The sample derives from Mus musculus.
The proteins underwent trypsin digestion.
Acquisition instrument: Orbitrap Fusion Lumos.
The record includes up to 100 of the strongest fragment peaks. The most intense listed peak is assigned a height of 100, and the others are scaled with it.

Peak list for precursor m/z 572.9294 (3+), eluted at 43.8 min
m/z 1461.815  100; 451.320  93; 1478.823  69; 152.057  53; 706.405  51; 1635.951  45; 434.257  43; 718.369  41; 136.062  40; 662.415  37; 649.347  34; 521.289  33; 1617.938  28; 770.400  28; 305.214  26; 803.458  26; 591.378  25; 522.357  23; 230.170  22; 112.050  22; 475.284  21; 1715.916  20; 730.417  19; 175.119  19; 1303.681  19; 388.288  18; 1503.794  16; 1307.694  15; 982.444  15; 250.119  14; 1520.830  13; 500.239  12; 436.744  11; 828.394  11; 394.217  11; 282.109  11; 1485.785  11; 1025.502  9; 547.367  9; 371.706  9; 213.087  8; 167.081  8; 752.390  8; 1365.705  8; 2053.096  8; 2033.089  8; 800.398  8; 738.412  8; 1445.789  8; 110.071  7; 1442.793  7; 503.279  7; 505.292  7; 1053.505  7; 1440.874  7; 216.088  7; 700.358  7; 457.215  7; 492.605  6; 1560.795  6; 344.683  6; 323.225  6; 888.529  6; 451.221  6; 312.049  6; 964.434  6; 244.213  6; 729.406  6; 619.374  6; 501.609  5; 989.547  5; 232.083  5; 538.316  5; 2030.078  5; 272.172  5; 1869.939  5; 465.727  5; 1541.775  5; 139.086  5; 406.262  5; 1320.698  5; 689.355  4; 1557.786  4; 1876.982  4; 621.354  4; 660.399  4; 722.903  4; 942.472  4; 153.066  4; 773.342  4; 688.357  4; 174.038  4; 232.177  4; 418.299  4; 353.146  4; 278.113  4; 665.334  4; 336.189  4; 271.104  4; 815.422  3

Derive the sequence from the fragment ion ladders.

Given a precursor m/z of 572.9294 and a charge of 3+, the neutral mass equals 1715.766 Da.

Starting from water plus a proton (19.018), the y series reads from the C-terminus:
y1 451.320: +432.302 = K(+304.21)
y2 522.357: +71.037 = A
y3 689.355: +166.998 = S(+79.97)
Difference between MH+ and the last y ion: 1027.42 = a gap (residues unknown)

b-ion ladder, read starting at the N-terminus, from a single proton (1.007):
b1 434.257: +433.250 = E with the terminal +304.21
b2 521.289: +87.032 = S
b3 649.347: +128.058 = Q

b 649.347 plus y 689.355 differs from the neutral mass plus two protons by 379.08 = a gap (residues unknown)

Reading, N- to C-terminus: [+304.2071]-ESQ[gap 379.08]S[+79.9663]AK[+304.2071] (unresolved stretches are given as masses).

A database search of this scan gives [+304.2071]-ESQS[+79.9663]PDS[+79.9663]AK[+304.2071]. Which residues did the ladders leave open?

S[+79.9663]PD weighs 379.078, for the gap of 379.08.
Whole peptide: calculated 1715.767 Da, measured 1715.766.

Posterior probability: 0.99
Explained peaks: 305.214: cleaved tag | 406.262: a(1) | 434.257: b(1) | 451.221: y(5)^2 | 451.320: y(1) | 503.279: b(2)-H2O | 521.289: b(2) | 522.357: y(2) | 591.378: y(3)-H3PO4 | 621.354: a(3) | 649.347: b(3) | 689.355: y(3) | 706.405: y(4)-H3PO4 | 718.369: b(4)-H3PO4 | 803.458: y(5)-H3PO4 | 815.422: b(5)-H3PO4